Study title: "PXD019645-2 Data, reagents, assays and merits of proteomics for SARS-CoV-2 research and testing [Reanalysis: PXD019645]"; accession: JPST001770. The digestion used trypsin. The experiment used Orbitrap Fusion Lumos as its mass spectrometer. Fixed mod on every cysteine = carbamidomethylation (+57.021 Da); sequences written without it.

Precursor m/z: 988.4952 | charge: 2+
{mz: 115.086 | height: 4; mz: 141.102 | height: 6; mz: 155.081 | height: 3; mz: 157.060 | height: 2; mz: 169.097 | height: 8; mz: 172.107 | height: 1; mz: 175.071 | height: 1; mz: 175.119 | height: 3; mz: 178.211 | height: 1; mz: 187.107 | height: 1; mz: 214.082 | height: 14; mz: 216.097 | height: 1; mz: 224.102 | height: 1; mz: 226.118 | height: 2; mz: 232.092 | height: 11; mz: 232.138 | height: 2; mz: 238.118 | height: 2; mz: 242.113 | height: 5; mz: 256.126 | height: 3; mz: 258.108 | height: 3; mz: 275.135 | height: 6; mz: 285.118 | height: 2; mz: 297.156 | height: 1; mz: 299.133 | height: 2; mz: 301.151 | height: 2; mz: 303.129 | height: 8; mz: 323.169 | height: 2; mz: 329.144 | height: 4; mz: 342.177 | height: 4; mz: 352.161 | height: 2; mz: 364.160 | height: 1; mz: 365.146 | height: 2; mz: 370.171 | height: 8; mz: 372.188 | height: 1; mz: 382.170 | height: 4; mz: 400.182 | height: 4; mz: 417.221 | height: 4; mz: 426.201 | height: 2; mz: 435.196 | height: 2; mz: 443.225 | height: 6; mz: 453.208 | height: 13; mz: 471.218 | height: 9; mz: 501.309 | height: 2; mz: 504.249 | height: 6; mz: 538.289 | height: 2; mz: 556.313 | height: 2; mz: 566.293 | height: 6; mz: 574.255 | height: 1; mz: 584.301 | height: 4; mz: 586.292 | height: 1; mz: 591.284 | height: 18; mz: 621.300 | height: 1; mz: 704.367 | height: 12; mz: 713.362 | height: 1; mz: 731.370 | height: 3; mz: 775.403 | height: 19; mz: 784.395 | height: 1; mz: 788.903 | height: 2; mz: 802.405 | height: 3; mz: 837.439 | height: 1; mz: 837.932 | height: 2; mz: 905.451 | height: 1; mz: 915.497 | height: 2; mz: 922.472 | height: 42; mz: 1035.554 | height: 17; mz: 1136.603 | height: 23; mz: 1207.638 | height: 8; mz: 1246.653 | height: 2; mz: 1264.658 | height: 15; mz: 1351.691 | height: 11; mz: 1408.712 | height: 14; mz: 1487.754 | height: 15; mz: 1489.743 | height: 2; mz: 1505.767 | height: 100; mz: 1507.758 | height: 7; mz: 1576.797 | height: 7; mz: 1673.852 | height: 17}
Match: SSGAPAPGSGATIFALSSGQGR
Confidence in the match: 99%
Elemental formula: C83H134N26O30
Monoisotopic mass: 1974.9759 Da
Intensity explained: 87%
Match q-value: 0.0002
Residues the ladder does not order: G19-Q20
Assignments:
  141.102 AP-CO internal
  155.081 PG internal
  157.060 b2-H2O
  169.097 AP internal
  175.071 b2
  175.119 y1
  214.082 b3-H2O
  216.097 SGA internal
  224.102 PGS-H2O internal
  226.118 GAP internal
  232.092 b3
  232.138 y2
  242.113 PGS internal
  275.135 a4
  285.118 b4-H2O
  297.156 GAPA internal
  299.133 PGSG internal
  303.129 b4
  323.169 PAPG internal
  370.171 PGSGA internal
  372.188 a5
  382.170 b5-H2O
  400.182 b5
  417.221 y4
  443.225 a6
  453.208 b6-H2O
  471.218 b6
  504.249 y5
  574.255 y6-NH3
  591.284 y6
  704.367 y7
  775.403 y8
  788.903 y17 2+
  837.439 y18 2+
  905.451 y9-NH3
  922.472 y9
  1035.554 y10
  1136.603 y11
  1207.638 y12
  1246.653 y13-H2O
  1264.658 y13
  1351.691 y14
  1408.712 y15
  1487.754 y16-H2O
  1505.767 y16
  1576.797 y17
  1673.852 y18